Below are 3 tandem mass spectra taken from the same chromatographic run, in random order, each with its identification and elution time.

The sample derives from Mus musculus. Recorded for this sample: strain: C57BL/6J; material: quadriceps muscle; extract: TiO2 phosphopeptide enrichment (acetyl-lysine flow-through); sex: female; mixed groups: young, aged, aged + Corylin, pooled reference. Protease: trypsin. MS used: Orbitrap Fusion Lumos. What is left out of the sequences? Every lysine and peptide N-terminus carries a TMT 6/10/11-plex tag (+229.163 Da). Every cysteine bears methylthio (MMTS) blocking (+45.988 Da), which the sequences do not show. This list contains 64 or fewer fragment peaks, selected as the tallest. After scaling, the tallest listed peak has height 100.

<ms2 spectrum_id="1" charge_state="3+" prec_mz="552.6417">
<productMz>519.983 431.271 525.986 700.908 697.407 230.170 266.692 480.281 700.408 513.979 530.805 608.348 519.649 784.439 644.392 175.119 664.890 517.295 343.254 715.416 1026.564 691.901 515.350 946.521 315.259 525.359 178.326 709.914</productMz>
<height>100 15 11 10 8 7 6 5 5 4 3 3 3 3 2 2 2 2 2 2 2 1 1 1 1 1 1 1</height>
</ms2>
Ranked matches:
1. LLS[+79.9663]GDSIEKR | secure, 99%
Fragment annotation:
175.119 y1
230.170 tag ion
266.692 y2 2+
315.259 a1
343.254 b1
431.271 y5 2+
515.350 y2-NH3
517.295 y7 2+
519.983 parent-H3PO4 3+
525.359 b3-H3PO4
608.348 y9-H3PO4 2+
644.392 y3-NH3
697.407 b5-H3PO4
784.439 b6-H3PO4
1026.564 b8-H3PO4
Recorded at 48.3 min

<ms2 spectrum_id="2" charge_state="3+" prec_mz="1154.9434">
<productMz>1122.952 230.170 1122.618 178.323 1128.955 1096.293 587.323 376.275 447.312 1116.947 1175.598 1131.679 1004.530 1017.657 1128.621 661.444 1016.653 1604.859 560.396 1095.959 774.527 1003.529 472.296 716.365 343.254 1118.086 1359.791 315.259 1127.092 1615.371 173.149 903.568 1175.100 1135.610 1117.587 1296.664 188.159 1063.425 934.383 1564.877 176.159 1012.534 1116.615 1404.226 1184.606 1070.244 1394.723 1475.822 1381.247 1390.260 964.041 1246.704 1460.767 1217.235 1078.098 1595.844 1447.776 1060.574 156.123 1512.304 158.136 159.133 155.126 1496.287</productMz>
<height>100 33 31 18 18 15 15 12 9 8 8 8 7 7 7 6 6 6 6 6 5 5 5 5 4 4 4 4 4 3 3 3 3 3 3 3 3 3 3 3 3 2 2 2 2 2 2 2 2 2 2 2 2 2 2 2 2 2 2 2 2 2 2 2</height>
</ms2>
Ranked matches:
1. LEDECS[+79.9663]ELKKDIDDLELTLAK | secure, 99%
Fragment annotation:
230.170 tag ion
315.259 a1
343.254 b1
376.275 y1
447.312 y2
472.296 b2
560.396 y3
587.323 b3
661.444 y4
716.365 b4
774.527 y5
903.568 y6
934.383 b6-H3PO4
1003.529 b11-H3PO4 2+
1016.653 y7
1017.657 y7 isotope
1063.425 b7-H3PO4
1117.587 b13-H3PO4 2+
1118.086 b13-H3PO4 2+ isotope
1131.679 y8
1175.100 b14-H3PO4 2+
1175.598 b14-H3PO4 2+ isotope
1246.704 y9
1359.791 y10
Recorded at 86.5 min

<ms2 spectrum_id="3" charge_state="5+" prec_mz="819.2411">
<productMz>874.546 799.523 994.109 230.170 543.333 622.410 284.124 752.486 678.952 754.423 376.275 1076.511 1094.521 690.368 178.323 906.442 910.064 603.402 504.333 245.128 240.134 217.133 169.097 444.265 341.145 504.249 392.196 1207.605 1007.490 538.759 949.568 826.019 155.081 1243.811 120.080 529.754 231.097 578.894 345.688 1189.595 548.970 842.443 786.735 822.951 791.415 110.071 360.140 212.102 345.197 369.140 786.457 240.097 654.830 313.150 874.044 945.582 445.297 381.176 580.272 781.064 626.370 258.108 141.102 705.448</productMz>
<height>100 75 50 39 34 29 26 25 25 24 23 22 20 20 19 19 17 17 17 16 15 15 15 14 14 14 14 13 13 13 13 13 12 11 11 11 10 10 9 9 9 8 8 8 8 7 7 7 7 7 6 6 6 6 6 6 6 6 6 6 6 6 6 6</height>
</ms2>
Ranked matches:
1. DVVM[+15.9949]TDTSITEEQAGPGEPAAPFFISKPVVQK | secure, 99%
Fragment annotation:
120.080 imm. F
141.102 internal PA-CO
155.081 internal GP
169.097 internal PA
212.102 internal GPG
217.133 internal PF-CO
230.170 tag ion
231.097 internal TE
240.097 internal EQ-H2O
240.134 internal PAA
245.128 internal PF
258.108 internal EQ
284.124 internal PGE
341.145 internal GPGE
345.197 b1
360.140 internal TEE
376.275 y1
381.176 internal PGEP
392.196 internal PFF
444.265 b2
445.297 internal SK
504.333 y2
543.333 b3
578.894 y6 2+
603.402 y3
622.410 y7 2+
626.370 b4-CH4SO
678.952 y8 2+
690.368 b4
705.448 internal FISK
752.486 y9 2+
791.415 b5
799.523 y5
826.019 y10 2+
842.443 b6-CH4SO
874.546 y11 2+
906.442 b6
910.064 y12 2+
945.582 y13 2+
949.568 internal PFFISK
994.109 y14 2+
1007.490 b7
1076.511 b8-H2O
1094.521 b8
1189.595 b9-H2O
1207.605 b9
1243.811 y7
Recorded at 68.7 min